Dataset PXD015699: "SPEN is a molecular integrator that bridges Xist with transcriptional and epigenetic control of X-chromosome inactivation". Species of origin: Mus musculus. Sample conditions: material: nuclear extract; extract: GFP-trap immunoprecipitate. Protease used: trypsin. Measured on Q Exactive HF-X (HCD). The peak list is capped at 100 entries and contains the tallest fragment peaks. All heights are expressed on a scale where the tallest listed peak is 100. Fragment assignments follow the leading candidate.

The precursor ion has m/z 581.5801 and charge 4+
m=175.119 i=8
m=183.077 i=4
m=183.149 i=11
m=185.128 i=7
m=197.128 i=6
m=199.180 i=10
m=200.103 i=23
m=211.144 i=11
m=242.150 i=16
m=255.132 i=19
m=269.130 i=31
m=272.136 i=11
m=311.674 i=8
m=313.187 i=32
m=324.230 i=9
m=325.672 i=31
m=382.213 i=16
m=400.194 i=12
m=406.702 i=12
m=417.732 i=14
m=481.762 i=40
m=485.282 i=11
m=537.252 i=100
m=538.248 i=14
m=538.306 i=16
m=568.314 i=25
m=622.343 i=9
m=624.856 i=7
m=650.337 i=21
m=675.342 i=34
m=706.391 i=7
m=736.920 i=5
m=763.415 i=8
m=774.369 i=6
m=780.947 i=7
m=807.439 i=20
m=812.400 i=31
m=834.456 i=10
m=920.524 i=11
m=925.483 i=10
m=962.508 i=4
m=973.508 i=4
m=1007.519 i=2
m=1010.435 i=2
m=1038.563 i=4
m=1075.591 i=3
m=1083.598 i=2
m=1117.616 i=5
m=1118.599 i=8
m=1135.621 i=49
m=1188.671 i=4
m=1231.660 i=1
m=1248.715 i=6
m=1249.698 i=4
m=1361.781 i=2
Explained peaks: 675.342 is y7; 812.400 is y8 +H; 406.702 is y8(2+); 925.483 is y9 +L; 1038.563 is y10 +L; 1135.621 is y11 +P; 568.314 is y11(2+); 1248.715 is y12 +L; 624.856 is y12(2+); 1361.781 is y13 +L; 780.947 is y15(2+) +AQ; 272.136 is b2 +RD; 400.194 is b3 +Q; 537.252 is b4 +H; 269.130 is b4(2+); 650.337 is b5 +I; 325.672 is b5(2+); 763.415 is b6 +L; 382.213 is b6(2+); 834.456 is b7 +A; 417.732 is b7(2+); 962.508 is b8 +Q; 481.762 is b8(2+); 1075.591 is b9 +L; 538.306 is b9(2+); 1117.616 is y11-H2O; 1118.599 is y11-NH3; 736.920 is y14-NH3(2+); 622.343 is a5; 183.149 is LP-CO internal; 185.128 is LA internal; 200.103 is AQ internal; 211.144 is LP internal; 242.150 is QL internal; 313.187 is LAQ internal; 324.230 is LLP internal
Suggested sequence: RDQHILAQLLPLLHGNVNGSK - confident, 99%
Mods: none
Formula: C102H171N33O29
Error: -0.3 ppm
Share of listed intensity explained: 82%
Protein: Chromatin assembly factor 1 subunit A (Chaf1a, Q9QWF0)
Location: 710-730
Species: Mus musculus
Neutral mass: 2322.291 Da
Stretches of unproven order: R1-D2, G15-K21